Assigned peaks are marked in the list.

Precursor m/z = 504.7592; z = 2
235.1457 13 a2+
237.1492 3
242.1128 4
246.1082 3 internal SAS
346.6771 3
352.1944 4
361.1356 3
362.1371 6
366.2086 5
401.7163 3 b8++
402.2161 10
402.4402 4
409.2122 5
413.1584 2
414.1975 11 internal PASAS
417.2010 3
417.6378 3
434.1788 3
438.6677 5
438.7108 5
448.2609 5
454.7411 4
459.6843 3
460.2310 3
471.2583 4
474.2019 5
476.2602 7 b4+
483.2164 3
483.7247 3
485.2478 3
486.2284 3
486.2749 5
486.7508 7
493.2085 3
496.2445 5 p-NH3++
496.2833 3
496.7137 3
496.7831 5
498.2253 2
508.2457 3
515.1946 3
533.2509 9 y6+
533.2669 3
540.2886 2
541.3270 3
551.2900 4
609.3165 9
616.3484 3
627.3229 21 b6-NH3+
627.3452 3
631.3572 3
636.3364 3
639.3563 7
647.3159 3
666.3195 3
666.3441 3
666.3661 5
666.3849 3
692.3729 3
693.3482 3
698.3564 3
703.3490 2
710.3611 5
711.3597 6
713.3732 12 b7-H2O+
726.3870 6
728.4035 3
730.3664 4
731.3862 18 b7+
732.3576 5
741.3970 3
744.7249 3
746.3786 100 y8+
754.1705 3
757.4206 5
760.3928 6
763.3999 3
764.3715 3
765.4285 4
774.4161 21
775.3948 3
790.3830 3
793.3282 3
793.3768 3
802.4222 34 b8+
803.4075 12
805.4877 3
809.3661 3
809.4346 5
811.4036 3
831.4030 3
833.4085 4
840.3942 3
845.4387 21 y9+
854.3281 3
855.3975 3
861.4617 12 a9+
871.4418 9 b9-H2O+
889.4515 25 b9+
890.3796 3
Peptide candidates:
1. YVGRPASAST (very high)
Modifications: none; Theoretical neutral mass: 1007.5036 Da; Precursor error: +0.2 ppm; Intensity explained: 47%; Bonds covered: 6 of 9; Neutral mass: 1007.504 Da; Specificity: one end was not made by the enzyme; Residues the ladder does not order: G3-R4, P5-S7

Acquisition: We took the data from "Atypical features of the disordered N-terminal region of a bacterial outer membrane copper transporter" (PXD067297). The sample material stems from Caulobacter vibrioides NA1000. Sample details: strain: NA1000; medium: PYE. Digestion enzyme: trypsin. The mass spectrometer was timsTOF Pro.